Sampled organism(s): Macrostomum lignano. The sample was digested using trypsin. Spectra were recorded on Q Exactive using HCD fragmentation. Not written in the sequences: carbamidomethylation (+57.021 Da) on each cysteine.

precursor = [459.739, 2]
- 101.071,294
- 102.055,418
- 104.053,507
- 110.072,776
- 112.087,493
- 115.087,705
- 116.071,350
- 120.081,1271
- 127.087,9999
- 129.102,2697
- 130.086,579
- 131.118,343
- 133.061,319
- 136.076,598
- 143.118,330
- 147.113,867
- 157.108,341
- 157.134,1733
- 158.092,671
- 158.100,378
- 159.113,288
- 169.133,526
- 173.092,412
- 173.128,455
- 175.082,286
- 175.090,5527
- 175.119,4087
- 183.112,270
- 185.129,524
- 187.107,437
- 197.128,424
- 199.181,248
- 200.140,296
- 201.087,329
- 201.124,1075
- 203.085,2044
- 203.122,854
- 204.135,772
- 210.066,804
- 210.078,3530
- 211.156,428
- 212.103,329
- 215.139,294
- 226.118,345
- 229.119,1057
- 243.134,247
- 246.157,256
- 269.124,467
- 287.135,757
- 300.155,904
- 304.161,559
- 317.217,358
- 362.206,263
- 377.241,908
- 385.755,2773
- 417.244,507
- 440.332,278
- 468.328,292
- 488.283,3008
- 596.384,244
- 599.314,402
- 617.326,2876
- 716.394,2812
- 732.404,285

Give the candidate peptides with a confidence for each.
* AMVEAIER | 99%

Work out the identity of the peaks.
{"immonium E": 102.055, "immonium M": 104.053, "immonium R-17": 112.087, "y1-18": 157.108, "y1-17": 158.092, "a2": 175.090, "y1": 175.119, "b2": 203.085, "y2-17": 287.135, "int VEA": 300.155, "y2": 304.161, "y3": 417.244, "y4": 488.283, "y5-18": 599.314, "y5": 617.326, "y6": 716.394}

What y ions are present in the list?
y1, y2, y3, y4, y5 and y6.

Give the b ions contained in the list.
b2.